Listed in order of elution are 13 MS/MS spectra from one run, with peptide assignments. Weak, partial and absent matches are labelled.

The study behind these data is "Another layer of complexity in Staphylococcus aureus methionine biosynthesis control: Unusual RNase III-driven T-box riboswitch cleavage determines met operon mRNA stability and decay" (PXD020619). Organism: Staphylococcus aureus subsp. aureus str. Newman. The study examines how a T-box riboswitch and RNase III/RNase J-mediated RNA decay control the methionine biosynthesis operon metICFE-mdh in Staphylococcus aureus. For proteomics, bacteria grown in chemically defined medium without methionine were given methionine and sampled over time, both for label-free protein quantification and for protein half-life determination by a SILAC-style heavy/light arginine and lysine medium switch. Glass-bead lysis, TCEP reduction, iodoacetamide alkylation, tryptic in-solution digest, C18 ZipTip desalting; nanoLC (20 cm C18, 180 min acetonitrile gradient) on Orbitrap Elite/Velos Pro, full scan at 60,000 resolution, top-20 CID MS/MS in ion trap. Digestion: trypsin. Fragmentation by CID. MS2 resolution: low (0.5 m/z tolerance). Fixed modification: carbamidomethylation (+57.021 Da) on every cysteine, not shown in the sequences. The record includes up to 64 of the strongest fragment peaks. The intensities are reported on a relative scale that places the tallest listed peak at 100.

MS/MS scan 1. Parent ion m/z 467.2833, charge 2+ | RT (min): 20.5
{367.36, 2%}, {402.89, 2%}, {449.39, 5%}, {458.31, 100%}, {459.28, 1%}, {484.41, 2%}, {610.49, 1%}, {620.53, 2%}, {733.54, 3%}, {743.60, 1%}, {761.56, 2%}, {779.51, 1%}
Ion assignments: 484.41 (y4); 620.53 (y5 +K(+8)); 733.54 (y6 +I); 402.89 (y7(2+) +A); 779.51 (b7); 458.31 (precursor-H2O(2+))
What it could be:
1) EAIK(+8)ETVK(+8) (0.95)
PTMs: a heavy SILAC label on K4 and a heavy SILAC label on K8
Precursor mass error: +0.8 ppm
Backbone bonds with an ion: 5 of 7
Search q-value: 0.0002
Protein's organism: Staphylococcus aureus

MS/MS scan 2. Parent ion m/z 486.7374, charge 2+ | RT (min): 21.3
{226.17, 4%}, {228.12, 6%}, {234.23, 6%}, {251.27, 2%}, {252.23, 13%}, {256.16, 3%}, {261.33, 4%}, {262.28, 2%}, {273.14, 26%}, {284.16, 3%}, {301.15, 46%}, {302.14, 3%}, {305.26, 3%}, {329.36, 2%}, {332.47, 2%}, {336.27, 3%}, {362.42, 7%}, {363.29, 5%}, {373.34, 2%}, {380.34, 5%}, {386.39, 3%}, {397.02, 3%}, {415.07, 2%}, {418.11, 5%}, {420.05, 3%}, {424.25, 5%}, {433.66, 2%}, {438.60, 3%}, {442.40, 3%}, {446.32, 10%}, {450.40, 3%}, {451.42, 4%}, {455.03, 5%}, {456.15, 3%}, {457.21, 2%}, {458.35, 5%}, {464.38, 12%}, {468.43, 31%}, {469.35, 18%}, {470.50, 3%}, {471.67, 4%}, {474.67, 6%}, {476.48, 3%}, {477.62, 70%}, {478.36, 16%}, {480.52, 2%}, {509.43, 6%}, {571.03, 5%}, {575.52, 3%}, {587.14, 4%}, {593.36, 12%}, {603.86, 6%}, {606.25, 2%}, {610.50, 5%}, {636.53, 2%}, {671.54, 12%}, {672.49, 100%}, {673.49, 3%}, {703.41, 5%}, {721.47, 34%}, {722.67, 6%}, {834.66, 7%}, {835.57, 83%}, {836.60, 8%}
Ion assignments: 252.23 (y2 +PK(+8)); 380.34 (y3 +Q); 509.43 (y4 +E); 672.49 (y5 +Y); 835.57 (y6 +Y); 301.15 (b2 +HY); 464.38 (b3 +Y); 593.36 (b4 +E); 721.47 (b5 +Q); 446.32 (b3-H2O); 703.41 (b5-H2O); 273.14 (a2); 477.62 (precursor-H2O(2+)); 673.49 (y5+i); 836.60 (y6+i)
What it could be:
1) HYYEQPK(+8) (0.99)
PTMs: a heavy SILAC label on K7
Precursor mass error: +1.0 ppm
Backbone bonds with an ion: 5 of 6
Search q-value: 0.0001
Protein's organism: Staphylococcus aureus

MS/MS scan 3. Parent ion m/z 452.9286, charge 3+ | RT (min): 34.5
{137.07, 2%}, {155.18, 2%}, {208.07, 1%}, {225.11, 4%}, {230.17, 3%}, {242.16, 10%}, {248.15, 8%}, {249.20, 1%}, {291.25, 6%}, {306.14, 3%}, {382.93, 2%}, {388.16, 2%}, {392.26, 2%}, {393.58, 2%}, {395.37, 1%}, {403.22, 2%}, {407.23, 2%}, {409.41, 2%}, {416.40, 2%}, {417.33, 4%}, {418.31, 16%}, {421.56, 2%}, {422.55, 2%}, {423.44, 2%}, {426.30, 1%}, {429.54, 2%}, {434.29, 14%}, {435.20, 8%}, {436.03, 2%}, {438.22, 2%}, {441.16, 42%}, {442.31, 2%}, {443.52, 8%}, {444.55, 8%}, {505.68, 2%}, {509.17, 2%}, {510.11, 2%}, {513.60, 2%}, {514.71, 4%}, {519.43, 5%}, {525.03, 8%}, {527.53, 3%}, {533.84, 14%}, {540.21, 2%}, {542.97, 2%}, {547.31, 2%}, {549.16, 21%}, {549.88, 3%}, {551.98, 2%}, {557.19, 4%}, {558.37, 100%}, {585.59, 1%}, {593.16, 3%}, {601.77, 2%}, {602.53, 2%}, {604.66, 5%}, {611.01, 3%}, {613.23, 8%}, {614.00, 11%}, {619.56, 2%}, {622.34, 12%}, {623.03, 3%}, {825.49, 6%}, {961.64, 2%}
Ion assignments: 291.25 (y2 +K(+8)K(+8)); 514.71 (y8(2+)); 558.37 (y9(2+) +S); 622.34 (y10(2+) +Q); 242.16 (b2 +LQ); 533.84 (b9(2+)); 601.77 (b10(2+) +K(+8)); 388.16 (y3-H2O); 549.16 (y9-H2O(2+)); 613.23 (y10-H2O(2+)); 225.11 (b2-NH3); 441.16 (b4-NH3 or y7-H2O(2+))
What it could be:
1) LQSELDR(+10)VDK(+8)K(+8) (0.99)
PTMs: a heavy SILAC label on R7, a heavy SILAC label on K10 and a heavy SILAC label on K11
Precursor mass error: +1.5 ppm
Backbone bonds with an ion: 5 of 10
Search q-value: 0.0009
Protein's organism: Staphylococcus aureus

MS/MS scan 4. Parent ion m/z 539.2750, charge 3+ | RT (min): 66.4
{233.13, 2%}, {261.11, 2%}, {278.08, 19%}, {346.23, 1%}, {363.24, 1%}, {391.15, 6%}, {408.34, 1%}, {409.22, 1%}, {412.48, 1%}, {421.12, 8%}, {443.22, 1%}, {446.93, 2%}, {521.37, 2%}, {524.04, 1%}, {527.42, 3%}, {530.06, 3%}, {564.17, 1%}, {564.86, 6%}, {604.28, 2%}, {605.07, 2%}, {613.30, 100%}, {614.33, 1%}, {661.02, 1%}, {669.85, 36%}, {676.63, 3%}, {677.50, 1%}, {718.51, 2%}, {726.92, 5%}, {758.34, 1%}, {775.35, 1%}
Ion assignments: 421.12 (y6(2+)); 564.86 (y9(2+) +TAD); 613.30 (y10(2+) +P); 669.85 (y11(2+) +I); 726.92 (y12(2+) +N); 278.08 (b2 +YN); 391.15 (b3 +I); 604.28 (y10-H2O(2+))
What it could be:
1) YNIPTADYK(+8)EVER(+10) (0.90)
PTMs: a heavy SILAC label on K9 and a heavy SILAC label on R13
Precursor mass error: +1.4 ppm
Backbone bonds with an ion: 5 of 12
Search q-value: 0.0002
Protein's organism: Staphylococcus aureus

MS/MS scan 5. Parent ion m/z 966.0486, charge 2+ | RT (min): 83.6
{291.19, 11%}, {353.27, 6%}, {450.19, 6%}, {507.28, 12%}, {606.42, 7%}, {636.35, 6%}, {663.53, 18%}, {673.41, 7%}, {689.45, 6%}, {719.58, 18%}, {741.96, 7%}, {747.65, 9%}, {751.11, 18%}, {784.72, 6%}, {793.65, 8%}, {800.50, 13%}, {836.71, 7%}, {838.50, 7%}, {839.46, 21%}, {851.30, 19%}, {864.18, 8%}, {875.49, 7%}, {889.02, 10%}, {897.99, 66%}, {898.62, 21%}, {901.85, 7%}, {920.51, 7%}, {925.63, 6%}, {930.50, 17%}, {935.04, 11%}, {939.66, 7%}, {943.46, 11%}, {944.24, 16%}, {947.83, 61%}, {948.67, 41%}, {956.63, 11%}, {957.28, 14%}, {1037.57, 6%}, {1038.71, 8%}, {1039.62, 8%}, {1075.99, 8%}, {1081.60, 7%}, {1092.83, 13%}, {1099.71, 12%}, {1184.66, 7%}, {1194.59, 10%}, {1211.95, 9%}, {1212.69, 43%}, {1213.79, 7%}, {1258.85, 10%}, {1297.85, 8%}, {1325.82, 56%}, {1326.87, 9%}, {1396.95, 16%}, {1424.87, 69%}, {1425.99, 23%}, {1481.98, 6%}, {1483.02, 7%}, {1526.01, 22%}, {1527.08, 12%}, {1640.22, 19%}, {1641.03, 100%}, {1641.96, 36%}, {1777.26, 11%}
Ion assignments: 291.19 (y2 +K(+8)K(+8)); 507.28 (y4 +TD); 606.42 (y5 +V); 719.58 (y6 +L); 1092.83 (y9 +PYI); 1258.85 (y10 +R(+10)); 751.11 (y12(2+) +LE); 851.30 (y14(2+) +AE); 673.41 (b6); 839.46 (b7 +R(+10)); 1099.71 (b9 +PY); 1212.69 (b10 +I); 1325.82 (b11 +L); 663.53 (b11(2+)); 1424.87 (b12 +V); 1526.01 (b13 +T); 1641.03 (b14 +D); 1777.26 (b15 +K(+8)); 889.02 (b15(2+)); 1483.02 (y12-H2O); 741.96 (y12-H2O(2+)); 1081.60 (b9-H2O); 1194.59 (b10-H2O); 1184.66 (a10); 1297.85 (a11); 1396.95 (a12); 957.28 (precursor-H2O(2+)); 1213.79 (b10+i); 1326.87 (b11+i); 1425.99 (b12+i); 1527.08 (b13+i); 1641.96 (b14+i)
What it could be:
1) MVAELER(+10)PYILVTDK(+8)K(+8) (0.99)
PTMs: a heavy SILAC label on R7, a heavy SILAC label on K15 and a heavy SILAC label on K16
Precursor mass error: +1.0 ppm
Backbone bonds with an ion: 11 of 15
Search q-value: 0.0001
Protein's organism: Staphylococcus aureus

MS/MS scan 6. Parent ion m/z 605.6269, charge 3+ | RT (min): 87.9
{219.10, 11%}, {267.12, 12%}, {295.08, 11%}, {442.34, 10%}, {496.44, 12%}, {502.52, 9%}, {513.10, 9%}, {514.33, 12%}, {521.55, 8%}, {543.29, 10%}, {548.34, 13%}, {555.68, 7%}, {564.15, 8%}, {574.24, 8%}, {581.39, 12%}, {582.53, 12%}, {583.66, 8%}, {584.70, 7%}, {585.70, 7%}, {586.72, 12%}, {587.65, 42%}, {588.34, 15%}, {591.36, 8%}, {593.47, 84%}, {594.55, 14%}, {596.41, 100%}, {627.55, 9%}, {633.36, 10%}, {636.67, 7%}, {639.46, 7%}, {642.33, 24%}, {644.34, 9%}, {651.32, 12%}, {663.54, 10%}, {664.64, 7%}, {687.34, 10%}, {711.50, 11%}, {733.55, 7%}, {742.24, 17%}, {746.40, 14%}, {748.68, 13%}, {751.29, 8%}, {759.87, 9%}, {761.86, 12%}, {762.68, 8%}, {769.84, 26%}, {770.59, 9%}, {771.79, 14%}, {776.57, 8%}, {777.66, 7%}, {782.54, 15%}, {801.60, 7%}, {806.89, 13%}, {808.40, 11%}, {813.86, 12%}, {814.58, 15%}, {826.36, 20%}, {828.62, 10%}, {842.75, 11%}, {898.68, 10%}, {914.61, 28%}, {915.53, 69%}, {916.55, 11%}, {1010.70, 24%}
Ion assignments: 442.34 (y3 +QER(+10)); 543.29 (y4 +T); 644.34 (y5 +T); 651.32 (y11(2+)); 514.33 (b5); 636.67 (b12(2+)); 687.34 (b13(2+) +T); 585.70 (y10-H2O(2+)); 806.89 (b15-H2O(2+) or y14-H2O(2+))
What it could be:
1) ALESIIDNADETTQER(+10) (0.90)
PTMs: a heavy SILAC label on R16
Precursor mass error: +1.1 ppm
Backbone bonds with an ion: 4 of 15
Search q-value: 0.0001
Protein's organism: Staphylococcus aureus

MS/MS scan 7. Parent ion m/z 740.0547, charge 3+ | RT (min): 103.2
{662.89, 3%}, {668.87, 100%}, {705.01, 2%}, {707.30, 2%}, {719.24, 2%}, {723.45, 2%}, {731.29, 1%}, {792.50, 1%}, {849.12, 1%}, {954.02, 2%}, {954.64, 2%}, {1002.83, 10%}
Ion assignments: 954.02 (y18(2+)); 1002.83 (y19(2+) +P); 668.87 (y19(3+))
What it could be:
1) VDPPILTASAPEGTSELFHTK(+8) (0.90)
PTMs: a heavy SILAC label on K21
Precursor mass error: +0.6 ppm
Backbone bonds with an ion: 2 of 20
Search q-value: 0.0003
Protein's organism: Staphylococcus aureus

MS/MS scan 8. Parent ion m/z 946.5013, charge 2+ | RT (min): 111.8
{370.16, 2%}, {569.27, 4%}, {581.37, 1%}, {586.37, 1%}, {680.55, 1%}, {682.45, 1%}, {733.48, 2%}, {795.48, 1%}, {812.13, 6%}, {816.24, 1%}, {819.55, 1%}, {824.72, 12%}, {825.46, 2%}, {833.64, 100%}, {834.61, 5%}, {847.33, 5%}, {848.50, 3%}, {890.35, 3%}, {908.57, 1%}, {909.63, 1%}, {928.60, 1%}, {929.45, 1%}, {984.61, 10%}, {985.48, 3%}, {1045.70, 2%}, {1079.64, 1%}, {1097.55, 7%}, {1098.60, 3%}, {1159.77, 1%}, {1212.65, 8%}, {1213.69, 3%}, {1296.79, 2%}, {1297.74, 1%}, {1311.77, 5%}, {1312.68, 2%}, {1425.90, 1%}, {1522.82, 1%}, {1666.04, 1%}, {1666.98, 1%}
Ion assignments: 370.16 (y3 +ANR(+10)); 586.37 (y5 +TD); 733.48 (y6 +F); 847.33 (y7 +N); 984.61 (y8 +H); 1097.55 (y9 +I); 1212.65 (y10 +D); 1311.77 (y11 +V); 833.64 (y15(2+)); 1045.70 (b10); 1159.77 (b11 +N); 1522.82 (b14 +FTD); 569.27 (y5-NH3); 824.72 (y15-H2O(2+)); 848.50 (y7+i); 985.48 (y8+i); 1098.60 (y9+i); 1213.69 (y10+i); 1312.68 (y11+i)
What it could be:
1) LLPGSLVDIHNFTDANR(+10) (0.99)
PTMs: a heavy SILAC label on R17
Precursor mass error: +2.8 ppm
Backbone bonds with an ion: 9 of 16
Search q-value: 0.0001
Protein's organism: Staphylococcus aureus

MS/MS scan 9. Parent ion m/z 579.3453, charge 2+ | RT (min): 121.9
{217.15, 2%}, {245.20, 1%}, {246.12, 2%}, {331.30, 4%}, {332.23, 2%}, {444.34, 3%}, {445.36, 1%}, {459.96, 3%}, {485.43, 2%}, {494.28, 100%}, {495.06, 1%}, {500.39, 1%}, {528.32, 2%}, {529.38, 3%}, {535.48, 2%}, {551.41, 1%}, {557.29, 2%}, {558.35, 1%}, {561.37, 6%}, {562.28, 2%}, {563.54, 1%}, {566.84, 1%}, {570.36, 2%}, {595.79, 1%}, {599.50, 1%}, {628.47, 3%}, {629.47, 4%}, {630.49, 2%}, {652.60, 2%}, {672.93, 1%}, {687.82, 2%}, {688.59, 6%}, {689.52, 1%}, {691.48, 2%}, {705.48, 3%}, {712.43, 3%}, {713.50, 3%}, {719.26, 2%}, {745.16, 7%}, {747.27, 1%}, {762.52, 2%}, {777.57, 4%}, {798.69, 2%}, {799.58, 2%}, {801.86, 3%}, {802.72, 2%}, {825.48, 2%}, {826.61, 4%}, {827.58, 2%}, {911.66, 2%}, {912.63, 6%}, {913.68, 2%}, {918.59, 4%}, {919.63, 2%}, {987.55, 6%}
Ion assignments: 529.38 (y4); 777.57 (y6 +FT); 987.55 (y8 +PI); 494.28 (y8(2+)); 528.32 (b5); 629.47 (b6 +T); 570.36 (precursor-H2O(2+)); 630.49 (b6+i)
What it could be:
1) GIPIFTFINK(+8) (0.95)
PTMs: a heavy SILAC label on K10
Precursor mass error: +2.1 ppm
Backbone bonds with an ion: 4 of 9
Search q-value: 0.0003
Protein's organism: Staphylococcus aureus

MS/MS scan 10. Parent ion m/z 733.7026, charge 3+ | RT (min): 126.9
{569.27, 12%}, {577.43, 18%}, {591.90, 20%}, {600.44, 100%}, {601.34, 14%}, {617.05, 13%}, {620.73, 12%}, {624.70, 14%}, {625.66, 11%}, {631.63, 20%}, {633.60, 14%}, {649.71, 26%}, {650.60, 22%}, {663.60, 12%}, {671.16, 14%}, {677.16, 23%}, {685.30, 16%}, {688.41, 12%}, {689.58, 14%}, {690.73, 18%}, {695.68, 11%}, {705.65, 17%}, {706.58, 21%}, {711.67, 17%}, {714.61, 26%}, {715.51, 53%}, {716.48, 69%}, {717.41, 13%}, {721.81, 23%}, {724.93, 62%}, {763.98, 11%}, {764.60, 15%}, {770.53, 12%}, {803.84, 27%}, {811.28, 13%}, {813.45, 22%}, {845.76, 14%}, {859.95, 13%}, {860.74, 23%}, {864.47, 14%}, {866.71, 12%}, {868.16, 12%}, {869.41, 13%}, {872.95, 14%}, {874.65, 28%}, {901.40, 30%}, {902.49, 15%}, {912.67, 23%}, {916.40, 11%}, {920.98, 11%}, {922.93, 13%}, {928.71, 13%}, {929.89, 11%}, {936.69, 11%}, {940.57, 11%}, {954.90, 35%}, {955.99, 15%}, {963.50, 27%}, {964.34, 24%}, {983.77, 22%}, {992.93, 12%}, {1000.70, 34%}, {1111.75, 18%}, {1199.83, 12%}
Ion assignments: -
What it could be: none found

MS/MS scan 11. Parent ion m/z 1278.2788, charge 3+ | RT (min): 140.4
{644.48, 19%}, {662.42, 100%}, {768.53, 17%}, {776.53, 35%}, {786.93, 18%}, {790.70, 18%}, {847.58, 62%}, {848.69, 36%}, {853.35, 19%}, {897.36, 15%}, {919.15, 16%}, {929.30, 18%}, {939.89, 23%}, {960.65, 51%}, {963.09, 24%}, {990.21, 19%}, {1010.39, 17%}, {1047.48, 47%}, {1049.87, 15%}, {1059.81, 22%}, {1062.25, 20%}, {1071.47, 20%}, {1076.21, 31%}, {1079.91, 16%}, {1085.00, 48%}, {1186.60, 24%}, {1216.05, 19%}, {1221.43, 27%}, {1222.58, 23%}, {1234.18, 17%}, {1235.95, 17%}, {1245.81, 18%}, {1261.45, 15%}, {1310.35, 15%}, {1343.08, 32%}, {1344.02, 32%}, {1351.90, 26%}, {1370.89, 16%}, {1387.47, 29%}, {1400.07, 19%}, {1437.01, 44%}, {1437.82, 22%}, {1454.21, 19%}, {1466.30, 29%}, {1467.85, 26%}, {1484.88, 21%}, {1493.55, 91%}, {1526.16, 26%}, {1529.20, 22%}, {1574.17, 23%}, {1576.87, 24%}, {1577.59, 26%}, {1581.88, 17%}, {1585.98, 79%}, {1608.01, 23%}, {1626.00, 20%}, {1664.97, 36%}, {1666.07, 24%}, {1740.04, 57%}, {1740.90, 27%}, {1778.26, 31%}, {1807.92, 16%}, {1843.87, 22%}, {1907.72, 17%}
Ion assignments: 662.42 (y6); 776.53 (y7 +N); 847.58 (y8 +A); 960.65 (y9 +I); 1059.81 (y10 +V); 1245.81 (y12 +DA); 1608.01 (y15 +NTF); 1664.97 (y16 +G); 963.09 (y18(2+) +FL); 1047.48 (y20(2+) +PA); 1526.16 (y28(2+)); 1740.04 (b14); 919.15 (b15(2+) +P); 1351.90 (b23(2+)); 1387.47 (b24(2+) +A); 1437.01 (b25(2+) +V); 1493.55 (b26(2+) +I); 1529.20 (b27(2+) +A); 1585.98 (b28(2+) +N); 1807.92 (b32(2+)); 644.48 (y6-H2O); 1576.87 (b28-H2O(2+)); 848.69 (y8+i); 1666.07 (y16+i); 1740.90 (b14+i)
What it could be:
1) YENFDIRNDDTLENPAFLGNTFDAVIANPPYSAK as its M+1 isotope (0.30)
2) YENFDIRNDDTLEN(deam)PAFLGNTFDAVIANPPYSAK (0.20)
3) YENFDIRN(deam)DDTLENPAFLGNTFDAVIANPPYSAK (0.15)
4) YEN(deam)FDIRNDDTLENPAFLGNTFDAVIANPPYSAK (0.15)

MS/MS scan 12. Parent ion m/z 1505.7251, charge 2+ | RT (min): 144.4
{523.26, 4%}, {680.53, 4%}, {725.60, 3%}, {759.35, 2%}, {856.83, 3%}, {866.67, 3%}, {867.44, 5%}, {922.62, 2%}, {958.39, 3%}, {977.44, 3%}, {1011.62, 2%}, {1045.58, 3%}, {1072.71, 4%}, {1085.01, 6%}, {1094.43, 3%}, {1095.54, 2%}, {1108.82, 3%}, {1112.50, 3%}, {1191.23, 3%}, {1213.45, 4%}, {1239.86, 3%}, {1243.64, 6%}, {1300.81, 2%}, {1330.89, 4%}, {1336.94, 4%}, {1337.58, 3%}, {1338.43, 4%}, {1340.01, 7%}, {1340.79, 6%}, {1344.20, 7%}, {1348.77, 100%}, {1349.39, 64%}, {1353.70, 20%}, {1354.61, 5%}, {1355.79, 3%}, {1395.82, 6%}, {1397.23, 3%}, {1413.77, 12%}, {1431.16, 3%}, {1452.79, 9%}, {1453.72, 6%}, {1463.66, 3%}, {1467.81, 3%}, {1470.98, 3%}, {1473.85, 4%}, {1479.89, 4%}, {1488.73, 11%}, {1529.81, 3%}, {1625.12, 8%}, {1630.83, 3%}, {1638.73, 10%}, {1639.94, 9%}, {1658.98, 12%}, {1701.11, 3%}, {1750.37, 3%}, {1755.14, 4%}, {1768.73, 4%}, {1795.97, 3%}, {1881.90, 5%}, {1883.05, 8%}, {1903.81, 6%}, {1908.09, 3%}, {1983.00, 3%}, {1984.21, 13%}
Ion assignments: 680.53 (y6); 1353.70 (y12); 1452.79 (y13 +V); 1638.73 (y14 +W); 1881.90 (y16 +NE); 1983.00 (y17 +T); 1348.77 (y25(2+)); 1243.64 (b13); 977.44 (y9-H2O); 1011.62 (b11-NH3); 1112.50 (b12-NH3); 1453.72 (y13+i)
What it could be:
1) NAEPGVGFNAATNEWVNMLEEGIVDPTK(+8) (0.90)
PTMs: a heavy SILAC label on K28
Precursor mass error: +2.9 ppm
Backbone bonds with an ion: 8 of 27
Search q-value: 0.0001
Protein's organism: Staphylococcus aureus

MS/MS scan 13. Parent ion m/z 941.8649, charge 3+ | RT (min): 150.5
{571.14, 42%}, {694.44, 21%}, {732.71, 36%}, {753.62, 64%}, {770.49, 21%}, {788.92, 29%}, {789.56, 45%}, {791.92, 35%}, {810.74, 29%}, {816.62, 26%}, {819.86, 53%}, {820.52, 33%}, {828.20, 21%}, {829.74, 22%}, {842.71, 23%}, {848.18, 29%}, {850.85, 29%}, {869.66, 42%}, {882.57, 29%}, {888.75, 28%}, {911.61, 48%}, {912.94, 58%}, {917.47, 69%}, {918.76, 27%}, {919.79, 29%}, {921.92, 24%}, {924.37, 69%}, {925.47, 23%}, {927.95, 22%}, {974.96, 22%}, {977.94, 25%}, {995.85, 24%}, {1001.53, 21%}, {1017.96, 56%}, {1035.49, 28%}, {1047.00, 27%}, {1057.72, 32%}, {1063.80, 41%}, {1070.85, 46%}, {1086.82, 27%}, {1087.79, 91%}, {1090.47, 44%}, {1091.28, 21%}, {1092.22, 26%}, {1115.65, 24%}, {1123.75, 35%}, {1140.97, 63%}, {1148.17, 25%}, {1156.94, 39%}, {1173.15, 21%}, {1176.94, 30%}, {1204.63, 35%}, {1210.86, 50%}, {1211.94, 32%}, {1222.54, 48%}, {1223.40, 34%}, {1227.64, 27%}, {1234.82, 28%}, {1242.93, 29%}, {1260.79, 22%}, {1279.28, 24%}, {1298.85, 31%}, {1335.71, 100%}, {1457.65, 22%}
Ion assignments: 732.71 (y6); 789.56 (y7 +G); 917.47 (y8 +Q); 1087.79 (y10 +GL); 820.52 (b8); 819.86 (b15(2+)); 1017.96 (b19(2+)); 1047.00 (b20(2+) +G); 1090.47 (b21(2+) +S); 1140.97 (b22(2+) +T); 1222.54 (b23(2+) +Y); 1335.71 (b25(2+) +LL); 810.74 (b15-H2O(2+)); 888.75 (b17-H2O(2+))
What it could be:
1) ALDK(+8)DIVGSIEFLEVVGLQGSTYLLK(+8) (0.80)